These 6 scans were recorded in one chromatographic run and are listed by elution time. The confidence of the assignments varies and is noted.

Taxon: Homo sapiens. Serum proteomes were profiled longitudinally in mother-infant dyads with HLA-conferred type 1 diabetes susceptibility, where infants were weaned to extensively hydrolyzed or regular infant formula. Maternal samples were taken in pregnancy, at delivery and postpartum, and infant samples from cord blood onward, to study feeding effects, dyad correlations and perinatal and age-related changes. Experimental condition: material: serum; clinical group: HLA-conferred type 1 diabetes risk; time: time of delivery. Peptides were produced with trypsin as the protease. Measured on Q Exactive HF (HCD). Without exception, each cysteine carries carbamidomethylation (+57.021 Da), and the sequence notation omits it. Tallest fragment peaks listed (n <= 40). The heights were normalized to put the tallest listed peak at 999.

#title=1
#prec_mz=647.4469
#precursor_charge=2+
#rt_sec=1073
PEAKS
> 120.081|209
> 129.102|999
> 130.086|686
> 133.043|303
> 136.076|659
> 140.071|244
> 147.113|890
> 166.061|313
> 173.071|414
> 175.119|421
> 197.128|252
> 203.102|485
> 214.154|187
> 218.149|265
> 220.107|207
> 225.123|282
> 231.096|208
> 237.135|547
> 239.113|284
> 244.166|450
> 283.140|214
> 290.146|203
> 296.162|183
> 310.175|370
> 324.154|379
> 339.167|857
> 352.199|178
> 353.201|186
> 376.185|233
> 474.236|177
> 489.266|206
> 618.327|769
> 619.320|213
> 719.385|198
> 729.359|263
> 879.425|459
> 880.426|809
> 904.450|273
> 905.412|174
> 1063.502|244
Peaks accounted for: no assignments
Call: none found
Measured neutral mass: 1292.879 Da

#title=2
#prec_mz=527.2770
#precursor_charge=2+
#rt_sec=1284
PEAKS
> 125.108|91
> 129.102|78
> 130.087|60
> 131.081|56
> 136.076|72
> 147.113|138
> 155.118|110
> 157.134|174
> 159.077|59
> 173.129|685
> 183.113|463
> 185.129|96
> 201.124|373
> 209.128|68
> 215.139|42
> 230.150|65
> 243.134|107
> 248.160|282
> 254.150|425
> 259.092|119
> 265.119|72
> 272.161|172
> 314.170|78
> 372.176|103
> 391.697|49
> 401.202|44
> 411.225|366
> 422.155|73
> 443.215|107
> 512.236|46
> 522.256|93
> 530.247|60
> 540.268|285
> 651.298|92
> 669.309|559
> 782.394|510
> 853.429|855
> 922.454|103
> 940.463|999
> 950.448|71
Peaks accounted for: no assignments
Call: unassigned
Measured neutral mass: 1052.539 Da

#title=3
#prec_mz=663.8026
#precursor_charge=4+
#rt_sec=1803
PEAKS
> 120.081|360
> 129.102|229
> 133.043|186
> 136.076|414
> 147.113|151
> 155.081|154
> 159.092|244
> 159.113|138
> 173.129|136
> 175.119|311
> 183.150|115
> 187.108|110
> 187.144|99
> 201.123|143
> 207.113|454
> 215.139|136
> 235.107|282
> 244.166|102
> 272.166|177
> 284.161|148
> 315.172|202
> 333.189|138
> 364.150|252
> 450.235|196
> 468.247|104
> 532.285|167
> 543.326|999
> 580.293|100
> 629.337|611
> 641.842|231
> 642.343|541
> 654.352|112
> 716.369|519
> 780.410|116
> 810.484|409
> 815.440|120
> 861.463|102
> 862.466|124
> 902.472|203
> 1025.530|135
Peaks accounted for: 175.12 is y1 +R, 333.19 is y3 +GT, 543.33 is y5 +PI, 272.17 is y5^2, 810.48 is y8 +PGI, 133.04 is imm C(cam), 136.08 is imm Y, 159.09 is imm W
Call: WSGQTAICDNGAGYCSNPGIPIGTR (0.60)
Measured neutral mass: 2651.181 Da

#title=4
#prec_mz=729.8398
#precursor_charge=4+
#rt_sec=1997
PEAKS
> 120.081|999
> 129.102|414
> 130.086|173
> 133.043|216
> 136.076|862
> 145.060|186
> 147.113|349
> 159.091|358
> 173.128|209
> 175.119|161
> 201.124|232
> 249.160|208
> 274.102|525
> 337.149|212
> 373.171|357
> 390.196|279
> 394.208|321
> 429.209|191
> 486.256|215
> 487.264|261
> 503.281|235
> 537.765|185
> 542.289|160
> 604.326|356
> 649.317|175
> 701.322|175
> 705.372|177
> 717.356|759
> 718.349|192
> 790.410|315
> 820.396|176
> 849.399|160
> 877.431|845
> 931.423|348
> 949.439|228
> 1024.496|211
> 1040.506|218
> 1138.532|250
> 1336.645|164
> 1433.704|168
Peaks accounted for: 147.11 is y1 +K, 390.20 is y3 +NE, 503.28 is y4 +I, 604.33 is y5 +T, 790.41 is y6 +W, 877.43 is y7 +S, 1040.51 is y8 +Y, 1336.65 is y11 +PAQ, 1433.70 is y12 +P, 717.36 is y12^2, 145.06 is b2 +SG, 274.10 is b3 +E, 373.17 is b4 +V, 486.26 is b5 +L, 649.32 is b6 +Y, 129.10 is y1-H2O, 130.09 is y1-NH3, 173.13 is internal-LS-CO, 201.12 is internal-LS, 394.21 is internal-PPAQ, 133.04 is imm C(cam), 136.08 is imm Y, 159.09 is imm W
Call: SGEVLYLSCSADSNPPAQYSWTINEK (0.99)
Matched intensity: 65%
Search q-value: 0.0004
Measured neutral mass: 2915.330 Da

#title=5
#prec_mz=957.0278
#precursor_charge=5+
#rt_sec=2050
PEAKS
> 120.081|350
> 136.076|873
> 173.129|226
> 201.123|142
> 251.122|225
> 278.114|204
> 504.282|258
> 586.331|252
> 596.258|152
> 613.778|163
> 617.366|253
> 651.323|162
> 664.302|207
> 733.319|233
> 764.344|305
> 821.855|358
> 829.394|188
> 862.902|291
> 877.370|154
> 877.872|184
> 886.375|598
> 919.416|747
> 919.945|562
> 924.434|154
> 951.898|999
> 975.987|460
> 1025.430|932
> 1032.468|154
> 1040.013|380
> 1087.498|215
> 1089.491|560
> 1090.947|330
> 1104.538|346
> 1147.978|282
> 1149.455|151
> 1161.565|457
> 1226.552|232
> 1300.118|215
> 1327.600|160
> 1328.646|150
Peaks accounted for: no assignments
Call: not identified
Measured neutral mass: 4780.103 Da

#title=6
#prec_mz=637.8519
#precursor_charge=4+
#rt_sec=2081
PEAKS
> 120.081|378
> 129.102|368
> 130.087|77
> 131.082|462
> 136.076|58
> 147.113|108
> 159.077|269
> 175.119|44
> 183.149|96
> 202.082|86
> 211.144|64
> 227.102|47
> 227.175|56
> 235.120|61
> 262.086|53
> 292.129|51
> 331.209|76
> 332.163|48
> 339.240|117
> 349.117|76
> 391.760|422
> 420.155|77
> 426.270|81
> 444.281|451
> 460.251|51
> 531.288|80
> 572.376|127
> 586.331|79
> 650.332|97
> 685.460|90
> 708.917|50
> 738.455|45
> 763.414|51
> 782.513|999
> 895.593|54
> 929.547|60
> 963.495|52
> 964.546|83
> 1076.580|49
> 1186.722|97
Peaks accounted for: 147.11 is y1 +K, 444.28 is y4 +PTV, 572.38 is y5 +K, 685.46 is y6 +L, 782.51 is y7 +P, 391.76 is y7^2, 895.59 is y8 +I, 1186.72 is y11 +SGF, 708.92 is y13^2 +MV, 929.55 is y17^2, 159.08 is b2 +SA, 129.10 is y1-H2O, 130.09 is y1-NH3, 426.27 is y4-H2O, 131.08 is a2, 183.15 is internal-IP-CO, 202.08 is internal-SN, 211.14 is internal-IP, 262.09 is internal-NM(ox), 292.13 is internal-SGF, 332.16 is internal-M(ox)AI, 339.24 is internal-PLK, 349.12 is internal-SNM(ox), 420.16 is internal-ASNM(ox), 120.08 is imm F
Call: SASNM(ox)AIVDVKMVSGFIPLKPTVK (0.85)
Matched intensity: 84%
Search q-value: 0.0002
Measured neutral mass: 2547.378 Da